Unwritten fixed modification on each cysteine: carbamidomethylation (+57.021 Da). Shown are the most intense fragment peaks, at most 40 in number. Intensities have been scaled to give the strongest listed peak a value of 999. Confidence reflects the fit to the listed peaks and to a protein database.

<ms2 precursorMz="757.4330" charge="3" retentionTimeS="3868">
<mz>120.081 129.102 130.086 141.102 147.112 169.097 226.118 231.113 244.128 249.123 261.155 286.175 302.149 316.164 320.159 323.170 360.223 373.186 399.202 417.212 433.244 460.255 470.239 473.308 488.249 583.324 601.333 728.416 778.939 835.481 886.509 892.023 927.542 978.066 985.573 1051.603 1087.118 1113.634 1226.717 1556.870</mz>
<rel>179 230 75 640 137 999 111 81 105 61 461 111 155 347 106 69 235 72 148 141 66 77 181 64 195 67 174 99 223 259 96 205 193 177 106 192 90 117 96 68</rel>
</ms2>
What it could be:
1. PAFTALLTTQLQVQREIVNK (99%)
Modified residues: none | Error: -1.0 ppm | Explained intensity: 96% | From protein: Cysteine-rich secretory protein 2 (CRISP2, P16562) | Protein positions: 24-43 | Species: Homo sapiens | Residues the ladder does not order: T9-Q10, Q14-E16
Annotated peaks: 147.112 = y1 | 261.155 = y2 | 360.223 = y3 | 473.308 = y4 | 886.509 = y7 | 985.573 = y8 | 1113.634 = y9 | 1226.717 = y10 | 728.416 = y12 2+ | 1556.870 = y13 | 778.939 = y13 2+ | 835.481 = y14 2+ | 892.023 = y15 2+ | 927.542 = y16 2+ | 978.066 = y17 2+ | 1051.603 = y18 2+ | 1087.118 = y19 2+ | 169.097 = b2 | 316.164 = b3 | 417.212 = b4 | 488.249 = b5 | 601.333 = b6 | 129.102 = y1-H2O | 130.086 = y1-NH3 | 244.128 = y2-NH3 | 399.202 = b4-H2O | 470.239 = b5-H2O | 583.324 = b6-H2O | 141.102 = a2 | 460.255 = a5 | 231.113 = int FT-H2O | 249.123 = int FT | 286.175 = int TAL | 302.149 = int AFT-H2O | 320.159 = int AFT | 433.244 = int FTAL | 120.081 = immonium F

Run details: The sample was obtained from Homo sapiens. Fragmentation technique: HCD.